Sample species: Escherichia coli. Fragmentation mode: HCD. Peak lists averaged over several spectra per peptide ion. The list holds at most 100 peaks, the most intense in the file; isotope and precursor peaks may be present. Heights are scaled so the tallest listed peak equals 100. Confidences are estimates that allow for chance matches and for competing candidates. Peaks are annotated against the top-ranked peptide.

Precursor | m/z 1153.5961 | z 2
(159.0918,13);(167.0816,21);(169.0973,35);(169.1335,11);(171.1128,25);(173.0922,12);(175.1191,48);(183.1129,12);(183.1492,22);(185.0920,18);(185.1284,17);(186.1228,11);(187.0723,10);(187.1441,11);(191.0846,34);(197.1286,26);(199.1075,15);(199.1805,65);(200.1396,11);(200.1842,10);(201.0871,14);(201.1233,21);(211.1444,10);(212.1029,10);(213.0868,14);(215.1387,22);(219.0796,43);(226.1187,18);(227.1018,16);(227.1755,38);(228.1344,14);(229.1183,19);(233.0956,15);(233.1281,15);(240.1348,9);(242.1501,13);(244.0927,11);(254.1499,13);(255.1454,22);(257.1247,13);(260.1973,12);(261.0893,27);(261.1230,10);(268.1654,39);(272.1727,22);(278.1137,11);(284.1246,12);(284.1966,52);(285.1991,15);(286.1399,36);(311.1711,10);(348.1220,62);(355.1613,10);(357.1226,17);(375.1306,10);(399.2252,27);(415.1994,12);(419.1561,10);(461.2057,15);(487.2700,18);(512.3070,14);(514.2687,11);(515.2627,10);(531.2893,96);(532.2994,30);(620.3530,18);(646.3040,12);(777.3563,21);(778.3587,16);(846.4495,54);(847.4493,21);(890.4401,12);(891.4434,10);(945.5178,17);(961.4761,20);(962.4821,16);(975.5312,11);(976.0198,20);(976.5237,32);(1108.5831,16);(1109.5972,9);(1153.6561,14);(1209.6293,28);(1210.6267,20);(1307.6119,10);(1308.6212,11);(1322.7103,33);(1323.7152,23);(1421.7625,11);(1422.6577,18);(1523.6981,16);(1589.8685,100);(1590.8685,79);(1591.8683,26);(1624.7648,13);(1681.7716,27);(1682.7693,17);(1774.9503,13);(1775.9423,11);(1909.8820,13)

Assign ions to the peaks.
y1	175.1191
y5	620.3530
y7	846.4495
y8	945.5178
y9	1108.5831
y10	1209.6293
y11	1322.7103
y14	1589.8685
y16	1774.9503
b2	219.0796
b3	348.1220
b4	461.2057
a2	191.0846
int. IAG	242.1501
int. AGQ	257.1247
int. PAV	268.1654
int. AVI	284.1966
int. AVI 13C	285.1991
y7 13C	847.4493
y9 13C	1109.5972
y10 13C	1210.6267
y11 13C	1323.7152
y14 13C	1590.8685
y14 13C2	1591.8683
y16 13C	1775.9423

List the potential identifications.
SMEIAGQPAVITYVPELNAFR - 99%

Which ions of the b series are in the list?
b2, b3 and b4.